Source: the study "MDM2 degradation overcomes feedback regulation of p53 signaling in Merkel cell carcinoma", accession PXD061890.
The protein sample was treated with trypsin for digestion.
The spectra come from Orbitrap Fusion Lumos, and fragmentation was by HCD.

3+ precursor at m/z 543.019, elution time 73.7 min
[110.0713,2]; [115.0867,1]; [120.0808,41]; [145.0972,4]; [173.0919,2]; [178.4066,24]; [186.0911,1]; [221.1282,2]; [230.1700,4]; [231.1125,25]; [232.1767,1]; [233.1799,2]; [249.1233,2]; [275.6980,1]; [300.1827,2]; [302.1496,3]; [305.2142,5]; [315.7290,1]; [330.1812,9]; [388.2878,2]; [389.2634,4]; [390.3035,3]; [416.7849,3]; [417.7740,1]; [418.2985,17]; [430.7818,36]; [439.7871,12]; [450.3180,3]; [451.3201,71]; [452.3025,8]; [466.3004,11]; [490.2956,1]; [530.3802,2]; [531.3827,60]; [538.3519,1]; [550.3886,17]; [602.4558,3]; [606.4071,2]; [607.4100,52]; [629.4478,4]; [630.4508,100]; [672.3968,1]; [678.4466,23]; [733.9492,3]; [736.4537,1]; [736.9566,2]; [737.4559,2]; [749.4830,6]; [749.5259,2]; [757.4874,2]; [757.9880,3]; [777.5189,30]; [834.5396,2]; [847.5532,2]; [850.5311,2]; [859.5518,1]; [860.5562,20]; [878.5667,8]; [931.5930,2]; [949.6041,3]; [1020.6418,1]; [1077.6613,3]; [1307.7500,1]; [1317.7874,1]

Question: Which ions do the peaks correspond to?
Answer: 451.3201 (y1 +K(tmtpro)) | 550.3886 (y2 +V) | 275.6980 (y2++) | 607.4100 (y3 +G) | 678.4466 (y4 +A) | 749.4830 (y5 +A) | 850.5311 (y6 +T) | 418.2985 (b1 +(tmtpro)-L) | 531.3827 (b2 +L) | 630.4508 (b3 +V) | 777.5189 (b4 +F) | 878.5667 (b5 +T) | 949.6041 (b6 +A) | 1020.6418 (b7 +A) | 1077.6613 (b8 +G) | 490.2956 (y7-H2O++) | 860.5562 (b5-H2O) | 931.5930 (b6-H2O) | 390.3035 (a1) | 602.4558 (a3) | 749.5259 (a4) | 145.0972 (internal-TA-CO) | 173.0919 (internal-TA) | 221.1282 (internal-FT-CO) | 231.1125 (internal-FT-H2O) | 249.1233 (internal-FT) | 120.0808 (immonium F) | 305.2142 (whole tag)

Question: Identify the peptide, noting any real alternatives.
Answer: (tmtpro)-LLVFTAAGVK(tmtpro), probability 0.99

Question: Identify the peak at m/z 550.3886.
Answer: m/z 550.3886 is due to y2, that is, the last 2 residues (VK), charge 1+.

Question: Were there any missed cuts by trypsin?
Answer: The peptide contains none.